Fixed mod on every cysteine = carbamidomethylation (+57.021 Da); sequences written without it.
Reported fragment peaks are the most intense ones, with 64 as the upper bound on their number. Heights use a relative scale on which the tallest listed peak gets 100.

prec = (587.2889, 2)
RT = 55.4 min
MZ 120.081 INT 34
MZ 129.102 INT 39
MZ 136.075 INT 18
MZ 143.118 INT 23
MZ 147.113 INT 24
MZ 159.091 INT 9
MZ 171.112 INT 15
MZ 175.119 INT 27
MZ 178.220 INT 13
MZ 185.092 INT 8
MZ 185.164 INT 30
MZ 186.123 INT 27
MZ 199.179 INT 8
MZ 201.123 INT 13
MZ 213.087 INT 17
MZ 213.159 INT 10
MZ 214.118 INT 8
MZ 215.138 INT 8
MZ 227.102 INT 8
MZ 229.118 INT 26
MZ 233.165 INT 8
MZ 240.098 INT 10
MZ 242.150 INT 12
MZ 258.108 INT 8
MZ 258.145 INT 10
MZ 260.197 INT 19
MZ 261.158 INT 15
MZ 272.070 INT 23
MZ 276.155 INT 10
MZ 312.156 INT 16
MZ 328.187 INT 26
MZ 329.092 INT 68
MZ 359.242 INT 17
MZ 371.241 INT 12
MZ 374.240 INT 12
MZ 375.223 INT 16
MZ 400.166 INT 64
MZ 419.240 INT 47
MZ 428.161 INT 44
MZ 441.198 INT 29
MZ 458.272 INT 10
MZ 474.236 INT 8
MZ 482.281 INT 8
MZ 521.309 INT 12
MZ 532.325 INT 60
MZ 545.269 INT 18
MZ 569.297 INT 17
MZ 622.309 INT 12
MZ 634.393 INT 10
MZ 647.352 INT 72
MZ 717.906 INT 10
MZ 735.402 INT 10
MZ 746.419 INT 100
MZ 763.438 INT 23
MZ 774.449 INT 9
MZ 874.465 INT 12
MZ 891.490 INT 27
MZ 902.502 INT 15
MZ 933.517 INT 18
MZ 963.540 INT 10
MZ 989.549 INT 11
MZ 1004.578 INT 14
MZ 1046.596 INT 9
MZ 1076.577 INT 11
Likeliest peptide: CQ[-17.0265]GVVDIPFR [highly likely]
Molecular formula: C52H80N14O15S
Precursor error: -1.3 ppm
Bond coverage: 7 of 9
Protein: Exonuclease 3'-5' domain-containing protein 2 (EXD2, Q9NVH0)
Organism: Homo sapiens
Order not shown by the fragments: C1-Q2, P8-F9
Ions assigned:
MZ 120.081 INT 34 <imm(F)>
MZ 129.102 INT 39 <unknown>
MZ 136.075 INT 18 <unknown>
MZ 143.118 INT 23 <unknown>
MZ 147.113 INT 24 <unknown>
MZ 159.091 INT 9 <unknown>
MZ 171.112 INT 15 <unknown>
MZ 175.119 INT 27 <y(1)>
MZ 178.220 INT 13 <unknown>
MZ 185.092 INT 8 <unknown>
MZ 185.164 INT 30 <unknown>
MZ 186.123 INT 27 <unknown>
MZ 199.179 INT 8 <unknown>
MZ 201.123 INT 13 <unknown>
MZ 213.087 INT 17 <unknown>
MZ 213.159 INT 10 <unknown>
MZ 214.118 INT 8 <unknown>
MZ 215.138 INT 8 <unknown>
MZ 227.102 INT 8 <unknown>
MZ 229.118 INT 26 <unknown>
MZ 233.165 INT 8 <unknown>
MZ 240.098 INT 10 <unknown>
MZ 242.150 INT 12 <unknown>
MZ 258.108 INT 8 <unknown>
MZ 258.145 INT 10 <unknown>
MZ 260.197 INT 19 <unknown>
MZ 261.158 INT 15 <unknown>
MZ 272.070 INT 23 <b(2)>
MZ 276.155 INT 10 <unknown>
MZ 312.156 INT 16 <unknown>
MZ 328.187 INT 26 <internal-VDI>
MZ 329.092 INT 68 <b(3)>
MZ 359.242 INT 17 <unknown>
MZ 371.241 INT 12 <unknown>
MZ 374.240 INT 12 <unknown>
MZ 375.223 INT 16 <unknown>
MZ 400.166 INT 64 <a(4)>
MZ 419.240 INT 47 <y(3)>
MZ 428.161 INT 44 <b(4)>
MZ 441.198 INT 29 <unknown>
MZ 458.272 INT 10 <unknown>
MZ 474.236 INT 8 <unknown>
MZ 482.281 INT 8 <unknown>
MZ 521.309 INT 12 <unknown>
MZ 532.325 INT 60 <y(4)>
MZ 545.269 INT 18 <unknown>
MZ 569.297 INT 17 <unknown>
MZ 622.309 INT 12 <unknown>
MZ 634.393 INT 10 <unknown>
MZ 647.352 INT 72 <y(5)>
MZ 717.906 INT 10 <unknown>
MZ 735.402 INT 10 <unknown>
MZ 746.419 INT 100 <y(6)>
MZ 763.438 INT 23 <unknown>
MZ 774.449 INT 9 <unknown>
MZ 874.465 INT 12 <unknown>
MZ 891.490 INT 27 <unknown>
MZ 902.502 INT 15 <y(8)>
MZ 933.517 INT 18 <unknown>
MZ 963.540 INT 10 <unknown>
MZ 989.549 INT 11 <unknown>
MZ 1004.578 INT 14 <unknown>
MZ 1046.596 INT 9 <unknown>
MZ 1076.577 INT 11 <unknown>

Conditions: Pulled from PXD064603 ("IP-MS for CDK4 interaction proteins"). Organism(s): Homo sapiens. Conditions of this sample: strain: HEK-293T; material: cells; genotype: Flag empty vector; treatment: anti-Flag immunoprecipitation; time: 48 h after transfection; extract: Flag M2-agarose pull-down, SDS-PAGE. The peptides result from digestion with trypsin. MS instrument: Orbitrap Fusion Lumos | fragmentation: HCD.